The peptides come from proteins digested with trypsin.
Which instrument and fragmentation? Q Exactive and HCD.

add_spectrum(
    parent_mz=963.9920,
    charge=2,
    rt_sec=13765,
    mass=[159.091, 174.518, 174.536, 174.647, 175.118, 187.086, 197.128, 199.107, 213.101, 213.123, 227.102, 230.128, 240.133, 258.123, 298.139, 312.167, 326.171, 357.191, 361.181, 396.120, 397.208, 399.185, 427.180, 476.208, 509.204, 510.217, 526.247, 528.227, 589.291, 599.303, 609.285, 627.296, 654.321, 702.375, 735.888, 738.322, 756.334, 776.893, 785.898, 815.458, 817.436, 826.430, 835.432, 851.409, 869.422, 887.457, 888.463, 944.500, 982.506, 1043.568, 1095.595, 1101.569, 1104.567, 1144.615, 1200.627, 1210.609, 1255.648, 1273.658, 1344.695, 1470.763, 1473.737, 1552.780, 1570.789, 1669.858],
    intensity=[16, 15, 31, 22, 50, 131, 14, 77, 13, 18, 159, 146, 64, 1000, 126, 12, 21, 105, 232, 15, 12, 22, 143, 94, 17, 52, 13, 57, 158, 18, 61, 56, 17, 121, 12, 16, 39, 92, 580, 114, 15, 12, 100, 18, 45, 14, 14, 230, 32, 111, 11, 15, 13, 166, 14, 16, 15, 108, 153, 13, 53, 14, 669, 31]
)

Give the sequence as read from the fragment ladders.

A precursor at m/z 963.9920 with charge 2+ means a neutral mass of 1925.969 Da.

Here is the y series, read from the C-terminus and starting from water plus a proton (19.018):
y1 175.118: +156.100 = R
y(n) 361.181: +186.063 = tentatively W, or A + D, or E + G, order unknown
y(n) 476.208: +115.027 = D
y(n) 589.291: +113.083 = L/I
y(n) 702.375: +113.084 = L/I
y(n) 815.458: +113.083 = L/I
y(n) 944.500: +129.042 = E
y(n) 1043.568: +99.068 = V
y(n) 1144.615: +101.047 = T
y(n) 1273.658: +129.043 = E
y(n) 1344.695: +71.037 = A
y(n) 1473.737: +129.042 = E
y(n) 1570.789: +97.052 = P
y(n) 1669.858: +99.069 = V
The whole peptide (MH+) lies 257.12 above the last y ion, matching tentatively A + W, or E + K, or E + Q, order unknown

Reading the b ions from the N-terminus, with a proton (1.007) as the start:
b2 258.123: +257.116 = tentatively A + W, or E + Q, order unknown
b3 357.191: +99.068 = V
b(n) 654.321: +297.130 = unidentified residues

The steps fix [257.116]VPEAETVELLLD[186.063]R, where a mass stands for residues that they leave open. Any L could be I.

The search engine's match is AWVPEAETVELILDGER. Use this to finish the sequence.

The gap of 257.116 is AW, calculated 257.116.
The gap of 186.063 is GE, calculated 186.064.
The peptide's calculated mass is 1925.973 Da.

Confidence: very strong, 99%
Peaks accounted for:
159.091: imm W
175.118: y1
197.128: int. VP
199.107: int. PE-CO
227.102: int. PE
230.128: a2
258.123: b2
298.139: int. PEA
326.171: int. VPE
357.191: b3
361.181: y3
397.208: int. VPEA
427.180: int. PEAE
476.208: y4
528.227: int. PEAET
589.291: y5
627.296: int. PEAETV
654.321: b6
702.375: y6
776.893: y14-H2O 2+
785.898: y14 2+
815.458: y7
826.430: y15-H2O 2+
835.432: y15 2+
944.500: y8
1043.568: y9
1144.615: y10
1255.648: y11-H2O
1273.658: y11
1344.695: y12
1473.737: y13
1552.780: y14-H2O
1570.789: y14
1669.858: y15